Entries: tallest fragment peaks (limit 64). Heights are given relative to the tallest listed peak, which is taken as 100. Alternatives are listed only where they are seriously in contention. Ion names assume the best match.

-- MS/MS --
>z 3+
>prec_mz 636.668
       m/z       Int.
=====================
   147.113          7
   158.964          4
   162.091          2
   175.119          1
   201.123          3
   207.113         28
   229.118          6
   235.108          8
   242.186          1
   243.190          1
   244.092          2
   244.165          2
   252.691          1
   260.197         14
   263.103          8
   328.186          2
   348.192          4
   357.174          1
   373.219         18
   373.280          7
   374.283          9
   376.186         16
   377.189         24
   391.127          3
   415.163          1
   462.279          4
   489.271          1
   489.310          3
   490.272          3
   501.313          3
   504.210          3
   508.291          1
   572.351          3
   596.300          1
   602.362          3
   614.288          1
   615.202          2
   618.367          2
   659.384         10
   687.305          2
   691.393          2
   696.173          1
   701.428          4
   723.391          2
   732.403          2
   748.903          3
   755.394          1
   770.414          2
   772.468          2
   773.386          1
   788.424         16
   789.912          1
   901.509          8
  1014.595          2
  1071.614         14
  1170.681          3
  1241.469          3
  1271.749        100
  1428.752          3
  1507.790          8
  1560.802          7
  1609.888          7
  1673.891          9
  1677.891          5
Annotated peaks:
ion	m/z
y1	147.113
y2	244.165
y4	501.313
y5	572.351
y6	659.384
y7	788.424
y8	901.509
y9	1014.595
y10	1071.614
y11	1170.681
y13^2+	723.391
y14	1560.802
y15	1673.891
b2	235.108
b3	348.192
y7-H2O	770.414
y13-NH3	1428.752
y13-CH4SO^2+	691.393
y15-CH4SO	1609.888
b7-CH4SO	773.386
a2	207.113
int(LDQ)	357.174
int(FLD)	376.186
int(DQM[Oxidation])	391.127
int(LDQM[Oxidation])	504.210
Proposed sequence: SFLDQM[Oxidation]VGLIESATRPK
How sure: confident, 99%
Chemical formula: C83H138N22O27S | Bonds covered: 13 of 16 | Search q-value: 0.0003 | Source protein: Potassium-transporting ATPase ATP-binding subunit (kdpB, A0A060HPD2) | Protein positions: 201-217 | Measured neutral mass: 1906.982 Da

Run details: The sample was sourced from Nitrososphaera viennensis EN76. Digestion of the proteins employed trypsin. What were the spectra measured on? Q Exactive HF. These are deconvoluted peaks, so an ion of higher charge, the precursor included, can appear at its 1+ m/z.